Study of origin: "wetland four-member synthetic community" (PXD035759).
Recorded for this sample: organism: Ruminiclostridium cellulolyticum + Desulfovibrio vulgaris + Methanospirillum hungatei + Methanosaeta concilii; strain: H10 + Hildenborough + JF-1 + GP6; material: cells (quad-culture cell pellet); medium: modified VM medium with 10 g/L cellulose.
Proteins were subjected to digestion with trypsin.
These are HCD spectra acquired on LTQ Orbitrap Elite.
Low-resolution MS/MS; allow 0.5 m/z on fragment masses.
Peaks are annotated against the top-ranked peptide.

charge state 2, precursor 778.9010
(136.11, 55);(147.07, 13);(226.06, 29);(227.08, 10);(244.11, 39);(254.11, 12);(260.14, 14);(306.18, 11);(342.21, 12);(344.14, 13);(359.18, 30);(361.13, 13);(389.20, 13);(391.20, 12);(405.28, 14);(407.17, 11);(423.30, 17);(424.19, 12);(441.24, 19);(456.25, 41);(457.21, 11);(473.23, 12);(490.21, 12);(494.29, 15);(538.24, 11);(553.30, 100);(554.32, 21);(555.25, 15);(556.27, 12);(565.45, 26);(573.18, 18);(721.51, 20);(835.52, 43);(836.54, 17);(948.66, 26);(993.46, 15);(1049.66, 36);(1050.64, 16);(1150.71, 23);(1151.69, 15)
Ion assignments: y1+ 147.07 | y2+ 260.14 | y3+ 423.30 | y4+ 494.29 | y5+ 565.45 | y7+ 721.51 | y8+ 835.52 | y9+ 948.66 | y10+ 1049.66 | y11+ 1150.71 | b2+ 244.11 | b3+ 407.17 | y3-H2O+ 405.28 | b2-H2O+ 226.06 | b3-H2O+ 389.20 | b4-H2O+ 490.21 | Y immonium 136.11 | y10+ M+1 1050.64 | y11+ M+1 1151.69
Hits:
  ENYTTLNGVAAYLK [0.99]
Modified residues: none; Calculated mass: 1555.7882 Da; Mass error: -0.5 ppm; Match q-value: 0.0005; Measured neutral mass: 1555.787 Da; Peptide ends: one end was not made by the enzyme; Residues the ladder does not order: E1-N2, G8-V9